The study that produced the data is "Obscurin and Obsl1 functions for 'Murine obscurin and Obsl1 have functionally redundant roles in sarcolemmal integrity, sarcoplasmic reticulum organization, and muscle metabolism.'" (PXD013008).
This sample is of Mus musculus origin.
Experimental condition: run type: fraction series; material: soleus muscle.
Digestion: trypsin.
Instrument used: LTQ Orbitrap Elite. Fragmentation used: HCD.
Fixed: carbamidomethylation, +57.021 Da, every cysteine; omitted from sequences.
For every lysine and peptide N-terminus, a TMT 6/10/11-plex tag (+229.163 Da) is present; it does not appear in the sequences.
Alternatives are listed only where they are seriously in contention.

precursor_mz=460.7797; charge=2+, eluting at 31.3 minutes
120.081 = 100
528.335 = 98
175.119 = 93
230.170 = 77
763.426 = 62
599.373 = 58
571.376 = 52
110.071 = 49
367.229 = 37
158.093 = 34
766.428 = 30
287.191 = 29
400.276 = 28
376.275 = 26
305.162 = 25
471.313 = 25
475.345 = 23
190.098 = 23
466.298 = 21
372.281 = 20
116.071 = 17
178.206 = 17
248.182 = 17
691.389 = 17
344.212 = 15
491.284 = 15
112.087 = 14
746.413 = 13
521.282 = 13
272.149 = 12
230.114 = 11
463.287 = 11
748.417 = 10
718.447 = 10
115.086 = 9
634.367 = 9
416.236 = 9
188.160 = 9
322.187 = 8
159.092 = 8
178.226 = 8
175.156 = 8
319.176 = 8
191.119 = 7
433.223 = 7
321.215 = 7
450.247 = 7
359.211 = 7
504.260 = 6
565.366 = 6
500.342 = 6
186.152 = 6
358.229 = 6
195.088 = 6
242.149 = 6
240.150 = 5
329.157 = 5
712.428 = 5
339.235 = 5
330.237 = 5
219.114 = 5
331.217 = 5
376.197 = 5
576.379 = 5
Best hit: GLAGFAR
Reliability: favoured
Not ruled out: GLAGAFR, outside chance
Two adjacent residues could be the other way round.
Fragment ions (top candidate):
175.119 y1+
450.247 y4+
521.282 y5+
634.367 y6+
287.191 b1+
400.276 b2+
471.313 b3+
528.335 b4+
158.093 y1-NH3+
376.197 y3-NH3+
433.223 y4-NH3+
504.260 y5-NH3+
372.281 a2+
500.342 a4+
242.149 int LAG
112.087 R-NH3 immonium
120.081 F immonium
230.170 tag ion